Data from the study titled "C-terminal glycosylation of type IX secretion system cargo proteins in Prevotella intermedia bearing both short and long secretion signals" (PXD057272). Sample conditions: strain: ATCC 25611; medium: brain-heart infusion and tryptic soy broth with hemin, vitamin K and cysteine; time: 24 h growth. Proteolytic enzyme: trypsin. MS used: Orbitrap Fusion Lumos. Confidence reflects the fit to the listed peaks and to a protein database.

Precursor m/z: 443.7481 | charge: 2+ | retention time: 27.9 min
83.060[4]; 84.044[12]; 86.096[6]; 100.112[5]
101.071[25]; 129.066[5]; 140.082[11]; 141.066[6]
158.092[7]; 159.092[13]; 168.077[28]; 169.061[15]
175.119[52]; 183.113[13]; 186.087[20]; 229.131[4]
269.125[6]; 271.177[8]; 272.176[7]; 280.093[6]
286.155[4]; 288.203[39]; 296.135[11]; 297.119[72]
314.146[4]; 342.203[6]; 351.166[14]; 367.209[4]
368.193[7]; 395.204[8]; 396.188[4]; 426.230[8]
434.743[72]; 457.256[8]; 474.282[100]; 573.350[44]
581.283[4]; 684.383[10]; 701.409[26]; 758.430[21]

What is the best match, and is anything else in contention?
1) QGQVWIR	confident, 99%

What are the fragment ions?
175.119 (y1), 288.203 (y2), 474.282 (y3), 573.350 (y4), 701.409 (y5), 758.430 (y6), 186.087 (b2), 314.146 (b3), 271.177 (y2-NH3), 457.256 (y3-NH3), 684.383 (y5-NH3), 168.077 (b2-H2O), 169.061 (b2-NH3), 296.135 (b3-H2O), 297.119 (b3-NH3), 395.204 (b4-H2O), 396.188 (b4-NH3), 581.283 (b5-H2O), 101.071 (a1), 158.092 (a2), 434.743 (precursor-H2O++), 286.155 (VW internal), 84.044 (Q-NH3 immonium), 86.096 (L/I immonium), 159.092 (W immonium)